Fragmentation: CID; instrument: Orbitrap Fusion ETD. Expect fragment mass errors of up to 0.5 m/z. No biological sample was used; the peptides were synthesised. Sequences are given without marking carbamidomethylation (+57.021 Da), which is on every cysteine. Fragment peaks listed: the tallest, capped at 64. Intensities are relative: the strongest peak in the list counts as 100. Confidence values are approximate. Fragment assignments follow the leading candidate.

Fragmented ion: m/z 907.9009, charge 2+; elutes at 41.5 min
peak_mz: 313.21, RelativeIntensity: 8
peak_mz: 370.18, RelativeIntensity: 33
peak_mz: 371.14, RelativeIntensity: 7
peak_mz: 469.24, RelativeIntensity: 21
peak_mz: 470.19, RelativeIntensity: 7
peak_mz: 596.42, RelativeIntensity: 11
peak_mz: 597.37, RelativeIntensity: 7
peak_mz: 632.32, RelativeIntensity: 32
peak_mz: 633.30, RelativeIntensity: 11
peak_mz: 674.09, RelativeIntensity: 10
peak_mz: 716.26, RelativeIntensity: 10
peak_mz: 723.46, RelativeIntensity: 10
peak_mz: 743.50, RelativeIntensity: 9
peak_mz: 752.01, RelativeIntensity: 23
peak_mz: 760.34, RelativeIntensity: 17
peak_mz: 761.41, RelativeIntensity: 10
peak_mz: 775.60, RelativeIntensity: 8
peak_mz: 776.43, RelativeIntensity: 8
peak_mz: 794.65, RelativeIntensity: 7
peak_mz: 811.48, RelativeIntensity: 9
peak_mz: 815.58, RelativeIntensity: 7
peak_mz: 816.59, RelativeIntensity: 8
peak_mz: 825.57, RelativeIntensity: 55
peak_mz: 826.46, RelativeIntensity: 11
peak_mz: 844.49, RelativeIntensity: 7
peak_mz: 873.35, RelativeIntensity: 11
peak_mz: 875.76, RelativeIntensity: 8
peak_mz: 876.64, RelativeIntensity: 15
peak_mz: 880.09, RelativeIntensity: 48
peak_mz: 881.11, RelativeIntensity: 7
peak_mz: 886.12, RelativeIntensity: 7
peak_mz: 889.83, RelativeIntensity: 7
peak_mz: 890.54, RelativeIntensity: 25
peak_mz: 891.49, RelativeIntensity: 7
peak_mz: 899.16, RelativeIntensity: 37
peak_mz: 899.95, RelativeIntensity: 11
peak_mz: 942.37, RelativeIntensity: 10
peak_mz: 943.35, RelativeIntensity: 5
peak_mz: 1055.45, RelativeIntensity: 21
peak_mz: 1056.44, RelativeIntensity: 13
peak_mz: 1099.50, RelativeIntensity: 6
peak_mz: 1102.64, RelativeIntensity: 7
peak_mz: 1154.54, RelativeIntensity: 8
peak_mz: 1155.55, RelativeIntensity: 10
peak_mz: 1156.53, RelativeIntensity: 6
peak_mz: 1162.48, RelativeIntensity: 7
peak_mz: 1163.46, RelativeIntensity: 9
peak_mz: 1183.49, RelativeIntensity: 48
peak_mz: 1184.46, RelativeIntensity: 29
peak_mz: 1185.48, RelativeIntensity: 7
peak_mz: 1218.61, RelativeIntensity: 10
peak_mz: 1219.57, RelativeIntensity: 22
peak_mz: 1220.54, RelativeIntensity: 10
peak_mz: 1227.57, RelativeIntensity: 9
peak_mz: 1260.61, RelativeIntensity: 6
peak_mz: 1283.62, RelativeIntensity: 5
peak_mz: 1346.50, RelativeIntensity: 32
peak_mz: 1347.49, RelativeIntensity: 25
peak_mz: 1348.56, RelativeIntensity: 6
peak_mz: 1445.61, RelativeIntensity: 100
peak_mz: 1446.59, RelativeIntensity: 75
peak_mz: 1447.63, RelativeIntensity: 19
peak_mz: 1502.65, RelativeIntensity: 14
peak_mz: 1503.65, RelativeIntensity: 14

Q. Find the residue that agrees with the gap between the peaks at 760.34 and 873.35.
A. Observed 113.01, residue mass 113.08, matched to leucine or isoleucine (L/I).

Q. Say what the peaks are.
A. y2 313.21, y3 370.18, y4 469.24, y5 632.32, y6 760.34, y7 873.35, y9 1099.50, b6 716.26, b8 942.37, b9 1055.45, b10 1183.49, b11 1346.50, b12 1445.61, b12++ 723.46, b13 1502.65, b13++ 752.01, b14++ 825.57, a10 1155.55, parent-H2O++ 899.16, y3 iso1 371.14, y4 iso1 470.19, y5 iso1 633.30, y6 iso1 761.41, b8 iso1 943.35, b9 iso1 1056.44, b10 iso1 1184.46, b11 iso1 1347.49, b12 iso1 1446.59, b13 iso1 1503.65

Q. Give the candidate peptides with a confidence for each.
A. AFAEHCPELQYVGFM[Oxidation]
Assignment confidence: confident, 99%